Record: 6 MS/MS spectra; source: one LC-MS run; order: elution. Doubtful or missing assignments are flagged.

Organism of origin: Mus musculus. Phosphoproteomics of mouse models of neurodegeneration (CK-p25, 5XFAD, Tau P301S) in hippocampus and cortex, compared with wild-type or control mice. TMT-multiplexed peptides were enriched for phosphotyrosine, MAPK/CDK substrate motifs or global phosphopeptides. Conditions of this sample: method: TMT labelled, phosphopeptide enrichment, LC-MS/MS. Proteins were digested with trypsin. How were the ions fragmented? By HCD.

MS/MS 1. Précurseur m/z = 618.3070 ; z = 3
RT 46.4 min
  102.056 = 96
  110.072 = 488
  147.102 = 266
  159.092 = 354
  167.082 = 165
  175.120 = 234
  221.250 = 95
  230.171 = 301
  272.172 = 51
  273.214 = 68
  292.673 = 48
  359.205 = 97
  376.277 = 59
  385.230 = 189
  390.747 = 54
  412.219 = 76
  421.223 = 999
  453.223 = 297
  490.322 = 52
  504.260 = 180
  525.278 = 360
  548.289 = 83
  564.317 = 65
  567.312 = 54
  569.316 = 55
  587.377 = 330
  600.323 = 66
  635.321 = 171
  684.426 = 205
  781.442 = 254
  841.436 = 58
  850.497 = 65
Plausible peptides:
1. [TMT6plex]-M[Oxidation]RDAADPS[Phospho]PPNK[TMT6plex] [90%]
Molecular formula: C69[13C]8H128N19[15N]2O27PS; Precursor error: +1.9 ppm; Order not fixed by the main ion series: M1-D6, P7-S8
Fragment assignments:
- tag ion, 230.171
- y1, 376.277
- b6^2, 453.223
- y2, 490.322
- y3, 587.377
- y4, 684.426
- b6-CH4SO, 841.436
- y6-H3PO4, 850.497

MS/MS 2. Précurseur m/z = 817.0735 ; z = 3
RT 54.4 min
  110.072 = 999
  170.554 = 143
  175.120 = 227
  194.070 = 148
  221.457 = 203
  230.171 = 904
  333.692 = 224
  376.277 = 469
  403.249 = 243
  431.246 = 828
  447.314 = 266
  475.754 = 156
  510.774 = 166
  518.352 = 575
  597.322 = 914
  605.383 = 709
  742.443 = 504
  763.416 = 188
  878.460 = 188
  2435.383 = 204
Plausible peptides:
1. [TMT6plex]-SNPS[Phospho]PPSAAM[Oxidation]GSAVQHSAAK[TMT6plex] [80%]
2. [TMT6plex]-SNPSPPS[Phospho]AAM[Oxidation]GSAVQHSAAK[TMT6plex] [5%]
3. something else [15%]
The doubt is over which residue is modified.
Fragment assignments for the leading candidate:
- imm. H, 110.072
- tag ion, 230.171
- y1, 376.277
- a2, 403.249
- b2, 431.246
- y2, 447.314
- y3, 518.352
- b4-H3PO4, 597.322
- y4, 605.383
- y5, 742.443
- b7-H3PO4, 878.460

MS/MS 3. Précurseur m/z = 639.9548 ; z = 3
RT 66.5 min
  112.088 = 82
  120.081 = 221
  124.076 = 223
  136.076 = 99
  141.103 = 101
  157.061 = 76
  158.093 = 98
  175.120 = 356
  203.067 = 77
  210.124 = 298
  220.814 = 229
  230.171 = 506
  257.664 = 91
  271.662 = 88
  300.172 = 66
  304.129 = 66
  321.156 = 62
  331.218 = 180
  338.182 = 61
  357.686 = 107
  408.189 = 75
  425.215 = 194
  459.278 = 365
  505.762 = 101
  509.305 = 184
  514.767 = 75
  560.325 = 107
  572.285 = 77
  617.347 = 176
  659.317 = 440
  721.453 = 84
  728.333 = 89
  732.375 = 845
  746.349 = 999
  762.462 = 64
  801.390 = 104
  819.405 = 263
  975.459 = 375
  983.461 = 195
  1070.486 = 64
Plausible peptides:
1. [TMT6plex]-TQTGDSSS[Phospho]VSSFSYR [55%]
2. [TMT6plex]-TQTGDSS[Phospho]SVSSFSYR [40%]
The doubt is over which residue is modified.
Fragment assignments for the leading candidate:
- imm. R-NH3, 112.088
- imm. F, 120.081
- imm. Y, 136.076
- y1-NH3, 158.093
- y1, 175.120
- internal-DS, 203.067
- tag ion, 230.171
- y2-NH3, 321.156
- b1, 331.218
- y2, 338.182
- y3-NH3, 408.189
- y3, 425.215
- b2, 459.278
- b3, 560.325
- y4, 572.285
- b4, 617.347
- y5, 659.317
- y6-H2O, 728.333
- b5, 732.375
- y6, 746.349
- b6-H2O, 801.390
- b6, 819.405
- b8-H3PO4, 975.459

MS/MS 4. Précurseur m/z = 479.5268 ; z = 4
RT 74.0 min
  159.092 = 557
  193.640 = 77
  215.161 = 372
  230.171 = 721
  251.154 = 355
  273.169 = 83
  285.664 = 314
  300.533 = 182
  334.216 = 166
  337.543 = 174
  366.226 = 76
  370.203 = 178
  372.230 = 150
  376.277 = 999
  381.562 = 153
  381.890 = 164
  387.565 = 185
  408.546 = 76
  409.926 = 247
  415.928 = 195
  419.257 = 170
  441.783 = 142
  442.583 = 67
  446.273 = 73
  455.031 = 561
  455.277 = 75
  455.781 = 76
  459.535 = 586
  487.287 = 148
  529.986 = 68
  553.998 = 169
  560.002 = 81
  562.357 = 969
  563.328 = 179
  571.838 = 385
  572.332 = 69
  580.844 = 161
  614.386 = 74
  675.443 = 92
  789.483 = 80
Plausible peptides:
1. [TMT6plex]-RDS[Phospho]K[TMT6plex]TNIWK[TMT6plex] [85%]
2. [TMT6plex]-RDSK[TMT6plex]T[Phospho]NIWK[TMT6plex] [10%]
The doubt is over which residue is modified.
Molecular formula: C74[13C]12H143N19[15N]3O24P; Precursor error: +4.4 ppm; Order not fixed by the main ion series: S3-T5
Fragment assignments for the leading candidate:
- imm. W, 159.092
- b1^2, 193.640
- tag ion, 230.171
- b2^2, 251.154
- y2-NH3^2, 273.169
- b3-H3PO4^2, 285.664
- y1, 376.277
- precursor-H3PO4^4, 455.031
- y2, 562.357
- b6-H3PO4^2, 571.838
- y3, 675.443
- y4, 789.483

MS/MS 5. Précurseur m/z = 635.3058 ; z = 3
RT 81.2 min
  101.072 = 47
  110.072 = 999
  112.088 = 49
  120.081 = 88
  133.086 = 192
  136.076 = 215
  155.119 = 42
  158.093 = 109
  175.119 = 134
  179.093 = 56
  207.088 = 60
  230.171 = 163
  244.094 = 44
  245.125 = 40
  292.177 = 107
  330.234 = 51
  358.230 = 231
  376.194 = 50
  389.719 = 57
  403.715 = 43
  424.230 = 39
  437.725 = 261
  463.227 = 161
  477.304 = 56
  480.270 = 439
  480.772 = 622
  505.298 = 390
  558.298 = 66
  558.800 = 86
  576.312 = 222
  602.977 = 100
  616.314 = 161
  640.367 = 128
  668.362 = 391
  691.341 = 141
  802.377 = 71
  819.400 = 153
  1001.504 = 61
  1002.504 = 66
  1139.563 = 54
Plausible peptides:
1. [TMT6plex]-QFYHS[Phospho]IQDLSGGSR [99%]
Molecular formula: C77[13C]4H124N22[15N]O28P; Precursor error: +6.7 ppm; Order not fixed by the main ion series: H4-I6, G11-S13
Fragment assignments:
- imm. Q, 101.072
- imm. H, 110.072
- imm. R-NH3, 112.088
- imm. F, 120.081
- imm. Y, 136.076
- y1-NH3, 158.093
- y1, 175.119
- tag ion, 230.171
- internal-QD, 244.094
- y2-NH3, 245.125
- a1, 330.234
- b1, 358.230
- y4, 376.194
- b5-H3PO4^2, 437.725
- y5, 463.227
- a2, 477.304
- b2, 505.298
- y6-H2O, 558.298
- y6, 576.312
- a3, 640.367
- b3, 668.362
- y7, 691.341
- y8-NH3, 802.377
- y8, 819.400
- y10-H3PO4, 1001.504
- y10-H3PO4 isotope, 1002.504

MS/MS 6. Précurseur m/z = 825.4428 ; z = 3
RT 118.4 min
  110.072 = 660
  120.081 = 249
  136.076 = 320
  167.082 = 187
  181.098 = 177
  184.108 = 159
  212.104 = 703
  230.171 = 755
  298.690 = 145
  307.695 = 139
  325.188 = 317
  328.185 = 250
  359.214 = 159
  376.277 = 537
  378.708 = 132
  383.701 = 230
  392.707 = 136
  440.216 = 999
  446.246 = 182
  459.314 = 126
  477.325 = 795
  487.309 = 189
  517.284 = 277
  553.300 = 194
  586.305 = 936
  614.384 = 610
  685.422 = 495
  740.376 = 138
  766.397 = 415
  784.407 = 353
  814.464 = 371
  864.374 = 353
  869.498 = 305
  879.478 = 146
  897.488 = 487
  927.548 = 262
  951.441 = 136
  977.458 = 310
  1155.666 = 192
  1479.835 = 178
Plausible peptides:
1. [TMT6plex]-ESAS[Phospho]PTIPNLDLLEAHTK[TMT6plex] [99%]
Molecular formula: C100[13C]8H179N24[15N]2O37P; Precursor error: +7.9 ppm; Order not fixed by the main ion series: S4-I7, P8-L10, D11-L12
Fragment assignments:
- imm. H, 110.072
- internal-PN-CO, 184.108
- internal-PN, 212.104
- tag ion, 230.171
- y3-H2O^2, 298.690
- y3^2, 307.695
- internal-IPN, 325.188
- b1, 359.214
- y1, 376.277
- internal-PNLD, 440.216
- b2, 446.246
- y2-H2O, 459.314
- y2, 477.325
- b3, 517.284
- internal-PNLDL, 553.300
- b4-H3PO4, 586.305
- y3, 614.384
- y4, 685.422
- b6-H3PO4, 784.407
- y5, 814.464
- b6-H2O, 864.374
- b7-H3PO4, 897.488
- y6, 927.548
- b7-H2O, 977.458
- y8, 1155.666
- y11, 1479.835